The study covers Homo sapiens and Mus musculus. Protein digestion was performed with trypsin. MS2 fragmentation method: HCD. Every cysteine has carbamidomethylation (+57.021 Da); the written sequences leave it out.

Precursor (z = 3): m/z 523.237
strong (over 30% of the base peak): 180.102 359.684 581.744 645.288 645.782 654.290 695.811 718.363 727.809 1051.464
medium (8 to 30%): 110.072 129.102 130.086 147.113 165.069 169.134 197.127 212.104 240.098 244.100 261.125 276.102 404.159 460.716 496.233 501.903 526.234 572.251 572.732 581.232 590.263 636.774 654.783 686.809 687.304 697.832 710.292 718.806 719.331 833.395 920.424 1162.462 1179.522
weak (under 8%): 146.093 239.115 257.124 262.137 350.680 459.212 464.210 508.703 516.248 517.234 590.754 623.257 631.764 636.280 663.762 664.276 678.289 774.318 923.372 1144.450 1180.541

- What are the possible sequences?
  IM(+15.99)QQMSDHRYDK (near certain)

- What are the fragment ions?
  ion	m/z
H immonium	110.072
y1-H2O	129.102
y1-NH3	130.086
y1	147.113
b2-CH4SO	197.127
int(QQ)	257.124
b2	261.125
y2	262.137
int(M(+15.99)Q)	276.102
y5-H2O++	350.680
y5++	359.684
int(M(+15.99)QQ)	404.159
y7++	460.716
precursor-CH4SO+++	501.903
b4	517.234
y8++	526.234
b9++	572.251
y9-NH3++	581.744
y9++	590.263
y10-H2O++	645.288
y10-NH3++	645.782
y10++	654.290
y11-CH4SO++	695.811
y5	718.363
y11-H2O++	718.806
y11++	727.809
y6	833.395
y7	920.424
y8	1051.464
y9	1179.522

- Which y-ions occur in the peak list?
  y1, y2, y5, y6, y7, y8, y9, y10 and y11.

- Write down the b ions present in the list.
  b2, b4 and b9.

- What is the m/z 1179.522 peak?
  mz=1179.522; ion=y9; description=the last 9 residues (QMSDHRYDK), charge 1+

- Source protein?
  N(G),N(G)-dimethylarginine dimethylaminohydrolase 1 (DDAH1, O94760, Homo sapiens), residues 200 to 211 (other genes whose proteins hold it: 1).